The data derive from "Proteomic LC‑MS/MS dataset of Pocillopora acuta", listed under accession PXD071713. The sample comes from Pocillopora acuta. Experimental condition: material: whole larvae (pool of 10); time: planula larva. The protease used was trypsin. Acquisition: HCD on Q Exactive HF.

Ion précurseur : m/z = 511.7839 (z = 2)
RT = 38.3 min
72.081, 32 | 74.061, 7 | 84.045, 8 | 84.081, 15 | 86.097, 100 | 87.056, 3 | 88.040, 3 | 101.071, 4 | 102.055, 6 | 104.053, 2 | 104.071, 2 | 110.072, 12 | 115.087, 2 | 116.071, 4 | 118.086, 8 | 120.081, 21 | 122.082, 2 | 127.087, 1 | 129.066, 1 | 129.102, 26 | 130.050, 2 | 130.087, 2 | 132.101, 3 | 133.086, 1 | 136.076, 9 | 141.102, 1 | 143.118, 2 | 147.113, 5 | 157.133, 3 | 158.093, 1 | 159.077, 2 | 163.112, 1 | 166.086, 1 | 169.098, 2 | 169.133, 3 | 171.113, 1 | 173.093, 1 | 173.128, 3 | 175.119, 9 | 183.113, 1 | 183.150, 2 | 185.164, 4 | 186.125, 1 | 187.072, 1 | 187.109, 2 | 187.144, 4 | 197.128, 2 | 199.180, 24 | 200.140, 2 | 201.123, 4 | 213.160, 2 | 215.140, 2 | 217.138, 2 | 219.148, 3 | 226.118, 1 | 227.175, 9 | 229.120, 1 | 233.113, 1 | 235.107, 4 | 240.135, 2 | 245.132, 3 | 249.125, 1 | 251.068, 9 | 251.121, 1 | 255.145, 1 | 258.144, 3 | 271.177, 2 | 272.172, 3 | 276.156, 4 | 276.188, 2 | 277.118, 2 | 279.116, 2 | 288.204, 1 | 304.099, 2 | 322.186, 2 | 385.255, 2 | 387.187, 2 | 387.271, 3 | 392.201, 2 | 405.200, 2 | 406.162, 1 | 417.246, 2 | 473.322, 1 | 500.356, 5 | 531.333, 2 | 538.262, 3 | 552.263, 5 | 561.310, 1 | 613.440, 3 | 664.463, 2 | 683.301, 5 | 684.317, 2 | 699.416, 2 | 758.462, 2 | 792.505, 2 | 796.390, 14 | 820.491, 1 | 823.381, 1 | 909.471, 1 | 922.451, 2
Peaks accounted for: 147.113 [y1]; 276.156 [y2]; 405.200 [y3]; 552.263 [y4]; 683.301 [y5]; 796.390 [y6]; 909.471 [y7]; 227.175 [b2]; 129.102 [y1-H2O]; 130.087 [y1-NH3]; 258.144 [y2-H2O]; 387.187 [y3-H2O]; 199.180 [a2]; 217.138 [int. LM-CO]; 245.132 [int. LM]; 249.125 [int. FE-CO]; 251.121 [int. MF-CO]; 277.118 [int. FE]; 279.116 [int. MF]; 392.201 [int. LMF]; 406.162 [int. FEE]; 84.045 [E-H2O immonium]; 84.081 [K-NH3 immonium]; 86.097 [L/I immonium]; 102.055 [E immonium]; 104.053 [M immonium]; 120.081 [F immonium]
Interpretation: LILMFEEK
Conf.: firm, 99%
Other contenders: none
Calculated monoisotopic mass: 1021.5518 Da | Error: +1.4 ppm | Share of listed intensity explained: 54% | Protein match: EF-hand domain-containing protein (PMEA_00022043, A0AAU9VSZ1) | Neutral mass: 1021.553 Da | Order not fixed by the main ion series: none